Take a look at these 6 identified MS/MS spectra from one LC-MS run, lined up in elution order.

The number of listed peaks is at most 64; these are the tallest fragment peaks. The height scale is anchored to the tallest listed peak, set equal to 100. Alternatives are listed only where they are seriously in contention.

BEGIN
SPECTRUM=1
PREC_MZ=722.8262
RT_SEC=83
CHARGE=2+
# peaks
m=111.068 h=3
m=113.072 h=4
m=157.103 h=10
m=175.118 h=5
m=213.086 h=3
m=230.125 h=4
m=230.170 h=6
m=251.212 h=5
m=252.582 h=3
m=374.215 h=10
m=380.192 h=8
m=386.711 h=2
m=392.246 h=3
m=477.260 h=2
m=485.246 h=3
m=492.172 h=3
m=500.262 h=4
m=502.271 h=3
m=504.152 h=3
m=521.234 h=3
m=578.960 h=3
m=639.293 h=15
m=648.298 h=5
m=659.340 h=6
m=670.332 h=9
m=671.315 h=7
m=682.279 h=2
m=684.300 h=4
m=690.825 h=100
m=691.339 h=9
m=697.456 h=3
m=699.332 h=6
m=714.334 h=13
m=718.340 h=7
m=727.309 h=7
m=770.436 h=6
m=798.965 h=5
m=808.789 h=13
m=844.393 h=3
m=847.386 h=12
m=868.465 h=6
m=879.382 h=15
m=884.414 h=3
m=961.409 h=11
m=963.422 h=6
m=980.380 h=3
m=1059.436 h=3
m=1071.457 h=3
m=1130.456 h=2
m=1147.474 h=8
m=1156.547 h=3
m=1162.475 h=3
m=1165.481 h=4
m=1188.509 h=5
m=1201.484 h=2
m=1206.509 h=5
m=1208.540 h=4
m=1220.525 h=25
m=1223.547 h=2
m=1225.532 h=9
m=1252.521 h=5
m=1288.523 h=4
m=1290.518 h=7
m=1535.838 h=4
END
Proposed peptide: [TMTpro]-DC[Carbamidomethyl]M[Oxidation]SEQQAR - 0.90
Monoisotopic mass: 1443.6407 Da
Error: -2.0 ppm
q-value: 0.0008
From protein: Cytochrome c oxidase assembly factor 4 homolog, mitochondrial (COA4, Q9NYJ1)
Observed mass: 1443.638 Da
Ions assigned: 175.12 [y1]; 374.22 [y3]; 392.25 [a1]; 485.25 [y4-17]; 502.27 [y4]; 690.83 [prec-64(2+)]; 718.34 [y6]; 727.31 [b3]; 847.39 [y7-18]; 879.38 [b5-64]; 961.41 [y8-64]; 1071.46 [b6]; 1252.52 [b8-18]

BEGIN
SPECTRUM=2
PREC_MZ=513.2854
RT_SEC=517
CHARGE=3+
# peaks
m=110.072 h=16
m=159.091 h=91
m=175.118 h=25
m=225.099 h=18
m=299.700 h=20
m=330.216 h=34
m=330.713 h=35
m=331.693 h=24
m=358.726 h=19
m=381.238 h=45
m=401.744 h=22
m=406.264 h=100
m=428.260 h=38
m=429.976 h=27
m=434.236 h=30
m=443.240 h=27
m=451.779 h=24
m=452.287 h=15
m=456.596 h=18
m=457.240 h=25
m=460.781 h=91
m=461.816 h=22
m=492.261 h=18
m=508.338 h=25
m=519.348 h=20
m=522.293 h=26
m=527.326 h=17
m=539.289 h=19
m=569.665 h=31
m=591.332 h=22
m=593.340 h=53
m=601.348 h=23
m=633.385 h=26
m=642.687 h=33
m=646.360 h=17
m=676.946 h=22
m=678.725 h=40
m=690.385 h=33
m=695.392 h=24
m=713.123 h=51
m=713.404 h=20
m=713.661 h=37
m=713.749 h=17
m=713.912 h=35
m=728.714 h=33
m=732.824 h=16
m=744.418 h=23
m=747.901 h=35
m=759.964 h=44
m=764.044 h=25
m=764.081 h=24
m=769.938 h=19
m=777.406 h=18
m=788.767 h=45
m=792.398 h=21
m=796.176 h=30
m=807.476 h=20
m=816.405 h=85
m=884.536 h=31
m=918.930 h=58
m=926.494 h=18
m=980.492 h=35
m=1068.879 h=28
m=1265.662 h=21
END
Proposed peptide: [TMTpro]-TLNQWVM[Oxidation]GIR - 0.99
Monoisotopic mass: 1536.8407 Da
Error: -4.1 ppm
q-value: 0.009
From protein: Amyloid beta A4 precursor protein-binding family B member 1-interacting protein (APBB1IP, Q7Z5R6)
Observed mass: 1536.834 Da
Ions assigned: 159.09 [immonium W]; 175.12 [y1]; 406.26 [b1]; 428.26 [y4-64]; 492.26 [y4]; 519.35 [b2]; 591.33 [y5]; 633.39 [b3]; 744.42 [b4-17]; 777.41 [y6]

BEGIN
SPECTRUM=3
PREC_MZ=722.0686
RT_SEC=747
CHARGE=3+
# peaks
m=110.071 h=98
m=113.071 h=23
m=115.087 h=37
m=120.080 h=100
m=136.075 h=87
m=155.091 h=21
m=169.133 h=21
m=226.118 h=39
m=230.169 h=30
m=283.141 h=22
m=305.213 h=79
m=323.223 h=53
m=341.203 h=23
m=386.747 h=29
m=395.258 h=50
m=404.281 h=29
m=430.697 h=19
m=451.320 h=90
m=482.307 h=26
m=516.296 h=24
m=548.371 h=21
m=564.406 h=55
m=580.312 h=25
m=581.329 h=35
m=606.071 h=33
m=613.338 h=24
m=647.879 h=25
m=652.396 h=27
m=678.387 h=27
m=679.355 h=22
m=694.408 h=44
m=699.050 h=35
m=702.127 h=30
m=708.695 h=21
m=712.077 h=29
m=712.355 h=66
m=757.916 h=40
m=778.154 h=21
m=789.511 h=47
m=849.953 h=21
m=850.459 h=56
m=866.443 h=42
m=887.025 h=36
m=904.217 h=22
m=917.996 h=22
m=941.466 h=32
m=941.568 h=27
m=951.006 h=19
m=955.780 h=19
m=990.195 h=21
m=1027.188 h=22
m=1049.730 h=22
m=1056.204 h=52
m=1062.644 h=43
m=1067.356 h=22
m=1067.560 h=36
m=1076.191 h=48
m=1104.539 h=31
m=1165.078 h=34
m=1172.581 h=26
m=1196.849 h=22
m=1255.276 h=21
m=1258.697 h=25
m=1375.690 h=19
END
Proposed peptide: [TMTpro]-FELSC[Carbamidomethyl]YSLAPQIK[TMTpro] - 0.99
Monoisotopic mass: 2163.1895 Da
Error: -2.6 ppm
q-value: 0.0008
From protein: Argininosuccinate synthase (ASS1, P00966)
Observed mass: 2163.184 Da
Ions assigned: 120.08 [immonium F]; 136.08 [immonium Y]; 305.21 [intact tag]; 386.75 [y4-17(2+)]; 395.26 [y4(2+)]; 451.32 [y1]; 564.41 [y2]; 581.33 [b2]; 694.41 [b3]; 789.51 [y4]; 941.47 [b5]; 1104.54 [b6]; 1375.69 [b9]

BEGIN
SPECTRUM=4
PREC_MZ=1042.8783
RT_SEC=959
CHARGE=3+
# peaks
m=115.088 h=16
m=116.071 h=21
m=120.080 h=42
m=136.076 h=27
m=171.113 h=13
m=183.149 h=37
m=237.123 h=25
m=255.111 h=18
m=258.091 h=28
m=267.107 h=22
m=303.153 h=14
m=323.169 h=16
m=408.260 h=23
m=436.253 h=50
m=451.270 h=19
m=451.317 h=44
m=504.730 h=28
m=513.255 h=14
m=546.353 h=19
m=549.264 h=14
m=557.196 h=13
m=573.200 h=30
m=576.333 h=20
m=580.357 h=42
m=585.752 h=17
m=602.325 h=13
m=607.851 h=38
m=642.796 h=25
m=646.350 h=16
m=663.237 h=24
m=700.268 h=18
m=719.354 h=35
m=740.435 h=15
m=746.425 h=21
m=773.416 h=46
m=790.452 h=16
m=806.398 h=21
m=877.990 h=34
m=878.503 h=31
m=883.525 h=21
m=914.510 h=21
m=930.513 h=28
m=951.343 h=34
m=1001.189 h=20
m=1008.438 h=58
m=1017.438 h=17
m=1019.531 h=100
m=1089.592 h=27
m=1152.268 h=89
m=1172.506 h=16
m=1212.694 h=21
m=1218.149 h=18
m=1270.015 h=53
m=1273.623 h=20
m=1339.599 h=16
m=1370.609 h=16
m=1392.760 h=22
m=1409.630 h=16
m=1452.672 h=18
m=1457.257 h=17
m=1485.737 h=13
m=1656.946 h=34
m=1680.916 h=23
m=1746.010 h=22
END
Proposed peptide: [TMTpro]-MPC[Carbamidomethyl]AEDYLSVVLNQLC[Carbamidomethyl]VLHEK[TMTpro] - 0.90
Monoisotopic mass: 3125.6209 Da
Error: -2.5 ppm
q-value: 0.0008
From protein: Albumin (ALB, P02768)
Observed mass: 3125.613 Da
Ions assigned: 136.08 [immonium Y]; 408.26 [a1]; 436.25 [b1]; 451.32 [y1]; 580.36 [y2]; 878.50 [y12(2+)]; 1008.44 [b6]; 1089.59 [y6]; 1452.67 [b10-18]; 1656.95 [y11]

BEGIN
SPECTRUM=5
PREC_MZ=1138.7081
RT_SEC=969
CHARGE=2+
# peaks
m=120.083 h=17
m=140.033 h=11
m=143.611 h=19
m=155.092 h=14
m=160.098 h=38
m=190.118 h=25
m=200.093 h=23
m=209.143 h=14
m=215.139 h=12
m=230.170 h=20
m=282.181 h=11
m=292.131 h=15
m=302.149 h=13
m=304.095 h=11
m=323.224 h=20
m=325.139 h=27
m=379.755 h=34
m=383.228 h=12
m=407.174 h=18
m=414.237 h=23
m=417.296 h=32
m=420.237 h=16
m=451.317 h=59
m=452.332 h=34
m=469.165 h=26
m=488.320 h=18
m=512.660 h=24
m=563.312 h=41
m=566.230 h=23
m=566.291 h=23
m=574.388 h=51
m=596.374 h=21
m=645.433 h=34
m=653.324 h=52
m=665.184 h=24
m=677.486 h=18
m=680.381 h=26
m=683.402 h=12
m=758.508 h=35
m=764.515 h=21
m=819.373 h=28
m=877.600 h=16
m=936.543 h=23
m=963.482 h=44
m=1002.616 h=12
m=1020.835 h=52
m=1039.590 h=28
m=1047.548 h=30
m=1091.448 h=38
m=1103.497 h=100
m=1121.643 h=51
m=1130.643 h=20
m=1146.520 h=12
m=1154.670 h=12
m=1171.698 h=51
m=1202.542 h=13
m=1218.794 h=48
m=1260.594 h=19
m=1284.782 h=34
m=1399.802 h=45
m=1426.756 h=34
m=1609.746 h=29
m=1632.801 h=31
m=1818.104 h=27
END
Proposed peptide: [TMTpro]-IGVAIGDQILDLSIIK[TMTpro] - 0.99
Monoisotopic mass: 2275.4012 Da
Error: +0.2 ppm
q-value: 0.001
From protein: Fumarylacetoacetase (FAH, P16930)
Observed mass: 2275.402 Da
Ions assigned: 451.32 [y1]; 574.39 [b3]; 677.49 [y3]; 758.51 [b5]; 764.52 [y4]; 877.60 [y5]; 1154.67 [b9-17]; 1171.70 [b9]; 1218.79 [y8]; 1284.78 [b10]; 1399.80 [b11]

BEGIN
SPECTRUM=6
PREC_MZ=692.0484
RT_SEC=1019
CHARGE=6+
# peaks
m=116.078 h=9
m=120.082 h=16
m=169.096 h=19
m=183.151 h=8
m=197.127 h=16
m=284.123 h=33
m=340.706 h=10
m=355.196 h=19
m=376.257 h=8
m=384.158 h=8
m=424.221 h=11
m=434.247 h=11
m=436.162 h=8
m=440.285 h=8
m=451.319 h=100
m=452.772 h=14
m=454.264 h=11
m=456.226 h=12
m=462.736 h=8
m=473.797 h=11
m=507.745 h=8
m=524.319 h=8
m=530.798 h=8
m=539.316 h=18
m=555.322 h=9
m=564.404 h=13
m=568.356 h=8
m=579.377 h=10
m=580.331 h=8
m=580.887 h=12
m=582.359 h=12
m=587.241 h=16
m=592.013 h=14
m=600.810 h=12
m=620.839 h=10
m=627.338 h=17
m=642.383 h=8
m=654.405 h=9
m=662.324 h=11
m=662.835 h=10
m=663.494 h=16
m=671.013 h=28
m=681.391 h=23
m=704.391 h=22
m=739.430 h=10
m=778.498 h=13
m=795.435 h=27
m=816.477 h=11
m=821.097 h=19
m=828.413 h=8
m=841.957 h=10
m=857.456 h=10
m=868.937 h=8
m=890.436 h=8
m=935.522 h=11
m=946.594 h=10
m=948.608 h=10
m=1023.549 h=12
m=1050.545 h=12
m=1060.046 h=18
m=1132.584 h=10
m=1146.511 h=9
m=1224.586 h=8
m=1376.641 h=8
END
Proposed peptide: [TMTpro]-ASFANEDGQVSPGSLLLAGAIAGMPAASLVTPADVIK[TMTpro] - 0.90
Monoisotopic mass: 4146.2532 Da
Error: -1.5 ppm
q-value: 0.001
From protein: Electrogenic aspartate/glutamate antiporter SLC25A13, mitochondrial (SLC25A13, Q9UJS0)
Observed mass: 4146.247 Da
Ions assigned: 120.08 [immonium F]; 284.12 [int. PAD]; 355.20 [int. PGSL]; 376.26 [b1]; 451.32 [y1]; 473.80 [y6(2+)]; 524.32 [y7(2+)]; 539.32 [int. PAASLV]; 564.40 [y2]; 582.36 [a3]; 681.39 [b4]; 778.50 [y4]; 795.44 [b5]; 946.59 [y6]; 1224.59 [b9]

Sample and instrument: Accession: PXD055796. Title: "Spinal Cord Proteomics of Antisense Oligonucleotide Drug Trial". Sample from Homo sapiens. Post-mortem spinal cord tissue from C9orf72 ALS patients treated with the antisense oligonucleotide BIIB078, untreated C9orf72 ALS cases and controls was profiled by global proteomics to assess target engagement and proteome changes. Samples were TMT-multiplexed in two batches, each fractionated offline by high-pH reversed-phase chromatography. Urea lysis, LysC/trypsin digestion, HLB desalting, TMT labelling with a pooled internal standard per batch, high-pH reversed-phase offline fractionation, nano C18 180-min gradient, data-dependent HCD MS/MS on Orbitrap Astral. Experimental condition: run type: fraction series; material: spinal cord tissue; extract: high-pH reversed-phase peptide fraction; fraction: 24. The proteins were cleaved with trypsin. MS2 spectra: HCD, acquired on Orbitrap Astral.